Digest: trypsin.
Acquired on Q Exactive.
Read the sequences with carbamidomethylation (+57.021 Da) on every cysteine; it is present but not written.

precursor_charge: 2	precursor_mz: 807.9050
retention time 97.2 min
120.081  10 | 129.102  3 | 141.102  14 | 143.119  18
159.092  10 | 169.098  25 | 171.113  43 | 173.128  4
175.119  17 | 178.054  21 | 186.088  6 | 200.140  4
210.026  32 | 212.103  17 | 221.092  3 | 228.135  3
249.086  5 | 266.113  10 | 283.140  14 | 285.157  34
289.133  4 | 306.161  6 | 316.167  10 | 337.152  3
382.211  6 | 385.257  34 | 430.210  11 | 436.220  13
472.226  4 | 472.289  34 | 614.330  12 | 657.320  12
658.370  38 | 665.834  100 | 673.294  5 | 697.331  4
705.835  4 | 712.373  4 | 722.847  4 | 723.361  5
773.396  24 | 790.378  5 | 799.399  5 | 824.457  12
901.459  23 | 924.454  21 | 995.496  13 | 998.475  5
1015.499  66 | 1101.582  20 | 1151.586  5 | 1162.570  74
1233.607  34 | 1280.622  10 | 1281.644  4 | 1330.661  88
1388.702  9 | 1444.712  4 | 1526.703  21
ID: VANPAFNQDWSPLR, probability 99%
PTMs: none
Molecular formula: C73H107N21O21
Theoretical neutral mass: 1613.7950 Da
Bonds covered: 11 of 13
Order not shown by the fragments: V1-A2, P12-L13
Labelled peaks: 120.081 immonium F, 141.102 int(PA-CO), 143.119 a2, 159.092 immonium W, 169.098 int(PA), 171.113 b2, 175.119 y1, 186.088 int(AN), 212.103 int(NP), 283.140 int(ANP), 285.157 b3, 316.167 int(PAF), 382.211 b4, 385.257 y3, 430.210 int(NPAF), 436.220 b5-NH3, 472.289 y4, 657.320 y11-NH3 2+, 658.370 y5, 665.834 y11 2+, 673.294 int(PAFNQD), 697.331 b7-NH3, 773.396 y6, 799.399 parent-NH3 2+, 901.459 y7, 998.475 y8-NH3, 1015.499 y8, 1162.570 y9, 1233.607 y10, 1330.661 y11, 1444.712 y12